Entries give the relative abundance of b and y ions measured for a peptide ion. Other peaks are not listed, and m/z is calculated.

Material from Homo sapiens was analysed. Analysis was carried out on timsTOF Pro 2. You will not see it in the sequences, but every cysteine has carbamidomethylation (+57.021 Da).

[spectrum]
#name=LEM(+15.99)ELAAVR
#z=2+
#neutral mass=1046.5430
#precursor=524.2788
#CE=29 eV
# M/Z, rel. int. (%), label
345.224, 40, y3
390.169, 54, b3
416.262, 65, y4
529.346, 100, y5
658.388, 24, y6
774.370, 19, b7
934.466, 59, y8

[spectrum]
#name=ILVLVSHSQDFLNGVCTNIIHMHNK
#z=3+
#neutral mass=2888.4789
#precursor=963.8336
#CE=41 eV
# M/Z, rel. int. (%), label
439.328, 25, b4
538.396, 58, b5
620.340, 67, b11^2
634.305, 100, y10^2
712.350, 92, y12^2
779.398, 21, y6
1107.573, 46, y9
1176.552, 67, y20^2
1181.123, 44, b21^2
1537.736, 79, y13

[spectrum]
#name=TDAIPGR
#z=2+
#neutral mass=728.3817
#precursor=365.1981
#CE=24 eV
# M/Z, rel. int. (%), label
217.082, 74, b2
329.193, 79, y3
442.277, 33, y4
513.314, 100, y5
628.341, 65, y6

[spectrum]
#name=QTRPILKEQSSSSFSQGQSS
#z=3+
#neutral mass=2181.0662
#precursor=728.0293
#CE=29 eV
# M/Z, rel. int. (%), label
378.162, 33, y4
386.215, 78, b3
506.221, 54, y5
547.819, 5, b9^2
596.352, 37, b5
678.367, 100, b12^2
709.436, 53, b6
721.884, 41, b13^2
795.418, 56, b14^2
827.353, 15, y8
837.531, 56, b7
838.934, 25, b15^2
902.963, 53, b16^2
931.474, 96, b17^2
995.503, 56, b18^2

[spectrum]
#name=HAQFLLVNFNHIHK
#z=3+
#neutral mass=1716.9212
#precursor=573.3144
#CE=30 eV
# M/Z, rel. int. (%), label
242.619, 63, b4^2
284.172, 43, y2
299.161, 46, b5^2
337.162, 36, b3
355.703, 45, b6^2
397.256, 62, y3
398.217, 50, y6^2
455.238, 39, y7^2
484.230, 36, b4
504.772, 95, y8^2
534.315, 44, y4
561.314, 36, y9^2
597.314, 81, b5
648.358, 40, y5
661.344, 56, b11^2
710.398, 100, b6
755.420, 49, y12^2
786.415, 43, b13^2
795.426, 52, y6
809.467, 29, b7
909.469, 48, y7
923.510, 12, b8
1008.537, 49, y8
1070.578, 15, b9
1121.621, 23, y9

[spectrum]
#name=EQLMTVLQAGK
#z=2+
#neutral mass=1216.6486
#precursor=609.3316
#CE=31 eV
# M/Z, rel. int. (%), label
275.171, 42, y3
403.230, 76, y4
516.314, 6, y5
615.382, 47, y6
716.430, 74, y7
847.471, 100, y8
960.555, 31, y9

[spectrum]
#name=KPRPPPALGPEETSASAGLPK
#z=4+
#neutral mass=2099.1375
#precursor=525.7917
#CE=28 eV
# M/Z, rel. int. (%), label
244.166, 56, y2
288.684, 80, b5^2
382.256, 77, b3
414.271, 84, y4
457.782, 100, b9^2
485.308, 42, y5
506.309, 55, b10^2
570.830, 58, b11^2
572.340, 46, y6
635.351, 75, b12^2
643.377, 75, y7
673.414, 42, b6
685.875, 86, b13^2
730.409, 27, y8
744.452, 49, b7
831.457, 77, y9
857.536, 17, b8
914.557, 43, b9
960.500, 6, y10

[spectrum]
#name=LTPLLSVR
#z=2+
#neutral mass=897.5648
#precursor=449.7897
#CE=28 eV
# M/Z, rel. int. (%), label
361.219, 87, y3
474.303, 100, y4
587.388, 63, y5
684.440, 93, y6
785.488, 34, y7

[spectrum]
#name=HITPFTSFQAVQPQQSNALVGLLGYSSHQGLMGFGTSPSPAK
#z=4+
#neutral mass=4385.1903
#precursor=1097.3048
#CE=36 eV
# M/Z, rel. int. (%), label
352.198, 41, b3
474.743, 49, y10^2
499.287, 70, y5
530.267, 47, b9^2
615.319, 69, b11^2
1098.066, 100, b20^2
1130.563, 37, b10
1229.631, 52, b11
1402.705, 52, y28^2
1515.261, 39, y30^2

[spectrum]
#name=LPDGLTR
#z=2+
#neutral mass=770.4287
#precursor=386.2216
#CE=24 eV
# M/Z, rel. int. (%), label
326.171, 83, b3
389.251, 98, y3
446.272, 80, y4
561.299, 100, y5
658.352, 74, y6